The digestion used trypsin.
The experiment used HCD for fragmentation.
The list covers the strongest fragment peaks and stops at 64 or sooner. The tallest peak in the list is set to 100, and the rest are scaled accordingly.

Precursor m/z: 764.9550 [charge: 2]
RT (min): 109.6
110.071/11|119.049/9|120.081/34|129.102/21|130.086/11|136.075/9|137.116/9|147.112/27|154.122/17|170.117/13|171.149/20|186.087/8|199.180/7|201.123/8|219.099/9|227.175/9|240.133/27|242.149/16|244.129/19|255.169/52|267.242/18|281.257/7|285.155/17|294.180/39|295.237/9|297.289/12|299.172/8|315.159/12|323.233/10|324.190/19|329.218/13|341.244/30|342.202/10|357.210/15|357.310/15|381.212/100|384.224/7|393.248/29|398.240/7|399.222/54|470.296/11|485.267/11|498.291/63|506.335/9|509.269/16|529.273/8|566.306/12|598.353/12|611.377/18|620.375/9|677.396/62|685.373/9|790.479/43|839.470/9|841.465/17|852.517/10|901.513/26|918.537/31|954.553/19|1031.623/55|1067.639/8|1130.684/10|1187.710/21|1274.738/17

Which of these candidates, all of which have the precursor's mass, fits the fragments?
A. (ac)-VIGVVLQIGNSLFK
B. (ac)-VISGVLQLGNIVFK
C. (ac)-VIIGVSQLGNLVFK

The answer is B, (ac)-VISGVLQLGNIVFK. Matched b and y ions stand at 4 for A, 18 for B and 12 for C.

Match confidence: 99%
Interpreted peaks:
y1 +K: 147.112
y2 +F: 294.180
y3 +V: 393.248
y4 +I: 506.335
y5 +N: 620.375
y6 +G: 677.396
y7 +L: 790.479
y8 +Q: 918.537
y9 +L: 1031.623
y10 +V: 1130.684
y11 +G: 1187.710
y12 +S: 1274.738
b2 +(ac)-VI: 255.169
b3 +S: 342.202
b4 +G: 399.222
b5 +V: 498.291
b6 +L: 611.377
b8 +QL: 852.517
y1-H2O: 129.102
y1-NH3: 130.086
y8-NH3: 901.513
b3-H2O: 324.190
b4-H2O: 381.212
a2: 227.175
a5: 470.296
IS internal: 201.123
LQ internal: 242.149
SGV internal: 244.129
LGN internal: 285.155
QLG internal: 299.172
ISGV internal: 357.210
GNIV internal: 384.224
GVLQ internal: 398.240
imm(F): 120.081